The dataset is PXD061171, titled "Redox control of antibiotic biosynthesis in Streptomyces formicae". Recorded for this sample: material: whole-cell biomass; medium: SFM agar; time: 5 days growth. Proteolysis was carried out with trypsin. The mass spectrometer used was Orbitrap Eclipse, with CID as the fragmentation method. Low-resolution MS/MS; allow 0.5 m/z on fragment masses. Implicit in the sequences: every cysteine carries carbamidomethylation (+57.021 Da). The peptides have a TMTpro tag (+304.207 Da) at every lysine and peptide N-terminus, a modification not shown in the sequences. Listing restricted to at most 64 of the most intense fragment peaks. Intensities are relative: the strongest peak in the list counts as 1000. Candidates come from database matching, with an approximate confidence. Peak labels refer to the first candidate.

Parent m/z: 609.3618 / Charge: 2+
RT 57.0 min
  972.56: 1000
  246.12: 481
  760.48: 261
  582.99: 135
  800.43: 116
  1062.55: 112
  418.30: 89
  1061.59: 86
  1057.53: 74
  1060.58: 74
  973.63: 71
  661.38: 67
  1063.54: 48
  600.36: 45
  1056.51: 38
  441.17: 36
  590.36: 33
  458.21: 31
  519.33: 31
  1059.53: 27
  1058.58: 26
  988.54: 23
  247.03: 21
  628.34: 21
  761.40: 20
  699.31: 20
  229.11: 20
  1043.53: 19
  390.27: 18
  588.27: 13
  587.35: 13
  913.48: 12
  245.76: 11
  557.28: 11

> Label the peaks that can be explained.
{"y2 +AR": 246.12, "y4 +PD": 458.21, "y5 +V": 557.28, "y6 +A": 628.34, "y7 +A": 699.31, "y8 +T": 800.43, "b1 +L": 418.30, "b2 +T": 519.33, "b3 +A": 590.36, "b4 +A": 661.38, "b5 +V": 760.48, "b7 +PD": 972.56, "b8 +A": 1043.53, "y2-NH3": 229.11, "y4-NH3": 441.17, "a1": 390.27, "precursor-H2O^2+": 600.36, "b5 isotope": 761.40, "b7 isotope": 973.63}

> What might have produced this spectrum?
LTAAVPDAR (99%)

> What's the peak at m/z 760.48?
Peak m/z 760.48 -> b5: the first 5 residues (LTAAV), charge 1+.

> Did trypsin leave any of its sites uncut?
No missed cleavages.